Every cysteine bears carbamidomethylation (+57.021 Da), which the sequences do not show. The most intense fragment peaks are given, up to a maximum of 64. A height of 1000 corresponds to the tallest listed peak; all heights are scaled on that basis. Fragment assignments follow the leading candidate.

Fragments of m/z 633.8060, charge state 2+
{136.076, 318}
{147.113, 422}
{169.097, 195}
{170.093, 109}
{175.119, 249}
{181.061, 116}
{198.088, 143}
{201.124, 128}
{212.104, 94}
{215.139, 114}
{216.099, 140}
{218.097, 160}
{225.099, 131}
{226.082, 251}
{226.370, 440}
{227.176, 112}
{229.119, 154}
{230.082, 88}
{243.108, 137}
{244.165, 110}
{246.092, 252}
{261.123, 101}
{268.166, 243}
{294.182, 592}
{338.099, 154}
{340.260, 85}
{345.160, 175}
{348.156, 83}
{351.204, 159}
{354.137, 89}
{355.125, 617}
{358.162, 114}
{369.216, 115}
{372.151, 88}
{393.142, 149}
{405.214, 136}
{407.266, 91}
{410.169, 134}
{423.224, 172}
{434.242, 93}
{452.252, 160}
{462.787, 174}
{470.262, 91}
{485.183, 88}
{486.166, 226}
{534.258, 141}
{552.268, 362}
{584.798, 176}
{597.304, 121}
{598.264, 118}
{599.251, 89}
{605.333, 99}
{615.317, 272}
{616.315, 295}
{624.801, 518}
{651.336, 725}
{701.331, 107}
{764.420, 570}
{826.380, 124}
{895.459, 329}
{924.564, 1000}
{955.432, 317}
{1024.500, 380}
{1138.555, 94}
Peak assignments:
  147.113 y1
  294.182 y2
  423.224 y3
  552.268 y4
  651.336 y5
  764.420 y6
  895.459 y7
  1024.500 y8
  1138.555 y9
  243.108 b2
  372.151 b3
  405.214 y3-H2O
  534.258 y4-H2O
  225.099 b2-H2O
  226.082 b2-NH3
  354.137 b3-H2O
  355.125 b3-NH3
  485.183 b4-H2O
  486.166 b4-NH3
  598.264 b5-H2O
  599.251 b5-NH3
  826.380 b7-H2O
  624.801 p-H2O++
  201.124 int VE-CO
  229.119 int VE
  358.162 int VEE
Assignment: QNEMIVEEFK
Reliability: 99%
Competing matches: nothing close
Modifications: none | Calculated monoisotopic mass: 1265.5962 Da | Bonds covered: 9 of 9 | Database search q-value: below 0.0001 | Source protein: Uveal autoantigen with coiled-coil domains and ankyrin repeats (UACA, Q9BZF9) | Protein positions: 569-578 | Protein's organism: Homo sapiens

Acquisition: This sample is of Homo sapiens origin. Conditions of this sample: strain: MCF7; material: cells; extract: pan-14-3-3 immunoprecipitation. The digesting enzyme was trypsin. MS instrument: Orbitrap Exploris 480 | fragmentation: HCD.